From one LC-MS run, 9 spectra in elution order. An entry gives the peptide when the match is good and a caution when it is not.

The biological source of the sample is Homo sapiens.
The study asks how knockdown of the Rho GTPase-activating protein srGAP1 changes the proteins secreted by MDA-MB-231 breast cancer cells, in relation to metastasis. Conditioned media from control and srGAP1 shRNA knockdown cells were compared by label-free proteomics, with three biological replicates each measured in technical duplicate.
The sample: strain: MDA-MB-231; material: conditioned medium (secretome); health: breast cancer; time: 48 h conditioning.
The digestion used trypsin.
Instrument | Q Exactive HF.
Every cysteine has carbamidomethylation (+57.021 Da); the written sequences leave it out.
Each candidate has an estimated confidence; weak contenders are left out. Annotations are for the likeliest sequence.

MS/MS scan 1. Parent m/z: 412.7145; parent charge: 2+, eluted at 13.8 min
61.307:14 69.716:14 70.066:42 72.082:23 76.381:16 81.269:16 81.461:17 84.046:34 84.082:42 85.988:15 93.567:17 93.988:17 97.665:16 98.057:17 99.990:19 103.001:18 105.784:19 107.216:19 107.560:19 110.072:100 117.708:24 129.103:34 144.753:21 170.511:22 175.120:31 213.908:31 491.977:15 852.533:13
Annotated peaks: no assignments
Putative peptide: unidentified

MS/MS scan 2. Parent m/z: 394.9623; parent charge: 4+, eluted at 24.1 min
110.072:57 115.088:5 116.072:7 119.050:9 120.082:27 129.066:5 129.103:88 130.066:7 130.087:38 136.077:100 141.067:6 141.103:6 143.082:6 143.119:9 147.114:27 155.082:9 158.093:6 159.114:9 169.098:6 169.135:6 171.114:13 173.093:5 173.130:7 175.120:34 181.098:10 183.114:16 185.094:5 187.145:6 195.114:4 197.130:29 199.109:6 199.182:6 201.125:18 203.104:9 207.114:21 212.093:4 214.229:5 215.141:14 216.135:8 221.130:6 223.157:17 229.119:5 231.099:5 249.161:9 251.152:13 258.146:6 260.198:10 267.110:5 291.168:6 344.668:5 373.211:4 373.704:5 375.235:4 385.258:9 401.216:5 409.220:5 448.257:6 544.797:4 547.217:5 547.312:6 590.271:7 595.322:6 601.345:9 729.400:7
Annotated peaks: no assignments
Putative peptide: unassigned

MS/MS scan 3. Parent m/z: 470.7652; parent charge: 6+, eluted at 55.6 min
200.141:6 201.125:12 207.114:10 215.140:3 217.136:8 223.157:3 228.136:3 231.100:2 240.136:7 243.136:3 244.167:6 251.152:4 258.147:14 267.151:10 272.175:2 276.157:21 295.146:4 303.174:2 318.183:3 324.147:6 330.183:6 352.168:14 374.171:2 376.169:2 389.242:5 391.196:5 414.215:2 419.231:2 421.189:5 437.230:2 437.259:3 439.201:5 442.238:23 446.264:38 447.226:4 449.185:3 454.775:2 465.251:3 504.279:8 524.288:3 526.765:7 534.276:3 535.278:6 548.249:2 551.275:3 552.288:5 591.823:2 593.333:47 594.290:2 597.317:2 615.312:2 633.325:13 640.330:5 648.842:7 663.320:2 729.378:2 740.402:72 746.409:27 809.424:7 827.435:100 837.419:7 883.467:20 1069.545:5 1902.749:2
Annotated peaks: no assignments
Putative peptide: unidentified

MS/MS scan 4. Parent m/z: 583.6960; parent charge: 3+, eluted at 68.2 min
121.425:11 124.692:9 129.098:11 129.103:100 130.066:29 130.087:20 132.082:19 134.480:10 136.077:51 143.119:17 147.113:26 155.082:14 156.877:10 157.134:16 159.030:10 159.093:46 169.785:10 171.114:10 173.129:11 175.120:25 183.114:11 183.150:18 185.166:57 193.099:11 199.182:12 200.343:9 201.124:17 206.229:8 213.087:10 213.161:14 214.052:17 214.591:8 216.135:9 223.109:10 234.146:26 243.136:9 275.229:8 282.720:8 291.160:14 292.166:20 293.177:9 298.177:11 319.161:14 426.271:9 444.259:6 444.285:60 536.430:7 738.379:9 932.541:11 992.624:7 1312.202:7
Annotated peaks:
129.10 y1-18
130.09 y1-17
136.08 Imm-Y
147.11 y1
185.17 a2
213.16 b2
216.14 y2-18
234.15 y2
298.18 int PLS
426.27 y4-18
444.29 y4
932.54 b8
Putative peptide: VILSYKLDFLIPLSK (prob. 90%)
Modifications: none
Error: +9.9 ppm
Explained intensity: 44%
Backbone bonds with an ion: 5 of 14

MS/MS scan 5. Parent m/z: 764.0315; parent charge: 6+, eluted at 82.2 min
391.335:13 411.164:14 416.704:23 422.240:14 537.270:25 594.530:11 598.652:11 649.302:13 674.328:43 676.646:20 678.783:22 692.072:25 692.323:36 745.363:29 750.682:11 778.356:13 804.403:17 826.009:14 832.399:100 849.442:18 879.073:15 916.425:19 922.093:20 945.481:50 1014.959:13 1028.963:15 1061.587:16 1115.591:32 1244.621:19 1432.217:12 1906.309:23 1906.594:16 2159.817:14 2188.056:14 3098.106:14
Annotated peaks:
411.16 int SAHD
416.70 y7^2
422.24 y3
537.27 y4
674.33 y5
745.36 y6
832.40 y7
945.48 y8
1115.59 y10
1244.62 y11
Putative peptide: RAAPFNNWM(ox)ESAMEDLQDMFIVHTIEEIEGLISAHDQFK (prob. 30%) or RAAPFNNWMESAM(ox)EDLQDMFIVHTIEEIEGLISAHDQFK (prob. 15%) or RAAPFNNWMESAMEDLQDM(ox)FIVHTIEEIEGLISAHDQFK (prob. 15%)
These differ only in where the modification sits.

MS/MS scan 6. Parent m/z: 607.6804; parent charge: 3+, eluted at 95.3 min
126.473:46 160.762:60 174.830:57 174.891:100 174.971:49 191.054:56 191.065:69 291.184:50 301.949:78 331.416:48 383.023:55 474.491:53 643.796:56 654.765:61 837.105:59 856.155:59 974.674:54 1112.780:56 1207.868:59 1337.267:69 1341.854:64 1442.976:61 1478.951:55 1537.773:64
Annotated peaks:
291.18 y4^2
Putative peptide: ETLAQAQAELKGLHRR (prob. 40%)

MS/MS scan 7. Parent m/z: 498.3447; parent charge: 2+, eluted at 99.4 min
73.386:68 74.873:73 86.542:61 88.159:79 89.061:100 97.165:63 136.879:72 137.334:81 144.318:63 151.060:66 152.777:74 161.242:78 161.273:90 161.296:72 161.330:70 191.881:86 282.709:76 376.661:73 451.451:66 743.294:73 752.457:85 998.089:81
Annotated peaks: no assignments
Putative peptide: none found

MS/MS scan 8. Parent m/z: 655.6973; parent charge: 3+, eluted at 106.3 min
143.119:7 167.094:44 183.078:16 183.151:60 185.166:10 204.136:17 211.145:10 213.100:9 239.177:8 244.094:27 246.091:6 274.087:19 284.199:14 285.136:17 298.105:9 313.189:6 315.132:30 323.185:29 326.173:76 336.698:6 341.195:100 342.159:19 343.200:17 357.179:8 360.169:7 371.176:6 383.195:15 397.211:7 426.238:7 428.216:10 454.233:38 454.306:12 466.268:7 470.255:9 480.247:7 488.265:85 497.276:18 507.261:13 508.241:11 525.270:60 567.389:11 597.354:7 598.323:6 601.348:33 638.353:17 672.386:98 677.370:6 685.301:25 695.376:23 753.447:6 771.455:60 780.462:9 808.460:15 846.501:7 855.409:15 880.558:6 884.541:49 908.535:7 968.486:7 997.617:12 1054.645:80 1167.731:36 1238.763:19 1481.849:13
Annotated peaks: no assignments
Putative peptide: unassigned

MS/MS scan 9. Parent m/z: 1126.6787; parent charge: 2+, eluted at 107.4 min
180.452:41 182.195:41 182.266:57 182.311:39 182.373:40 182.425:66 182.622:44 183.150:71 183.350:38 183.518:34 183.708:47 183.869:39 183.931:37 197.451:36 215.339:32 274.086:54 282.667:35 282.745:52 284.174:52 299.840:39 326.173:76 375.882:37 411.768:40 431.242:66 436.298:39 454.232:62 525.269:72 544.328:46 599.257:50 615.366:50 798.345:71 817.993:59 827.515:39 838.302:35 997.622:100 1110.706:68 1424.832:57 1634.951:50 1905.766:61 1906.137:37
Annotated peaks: no assignments
Putative peptide: no reliable match